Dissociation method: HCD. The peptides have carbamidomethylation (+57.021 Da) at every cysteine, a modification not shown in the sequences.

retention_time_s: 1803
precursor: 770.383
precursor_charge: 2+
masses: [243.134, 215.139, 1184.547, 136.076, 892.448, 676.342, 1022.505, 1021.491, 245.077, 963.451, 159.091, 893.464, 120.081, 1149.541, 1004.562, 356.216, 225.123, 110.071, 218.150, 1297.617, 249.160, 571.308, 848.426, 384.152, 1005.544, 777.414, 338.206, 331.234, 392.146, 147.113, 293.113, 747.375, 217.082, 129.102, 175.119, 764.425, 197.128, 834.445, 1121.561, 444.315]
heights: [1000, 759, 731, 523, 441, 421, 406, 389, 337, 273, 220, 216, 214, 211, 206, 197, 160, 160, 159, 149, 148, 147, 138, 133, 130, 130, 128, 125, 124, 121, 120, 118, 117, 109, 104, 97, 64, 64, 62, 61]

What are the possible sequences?
ELIYEDSMDLIAK - 99%

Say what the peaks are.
{"y1": 147.113, "y2": 218.150, "y3": 331.234, "y4": 444.315, "y7": 777.414, "y8": 892.448, "y9": 1021.491, "y10": 1184.547, "y11": 1297.617, "b2": 243.134, "b3": 356.216, "y1-H2O": 129.102, "b2-H2O": 225.123, "b3-H2O": 338.206, "a2": 215.139, "internal ED-CO": 217.082, "internal ED": 245.077, "internal YE": 293.113, "Imm-Y": 136.076}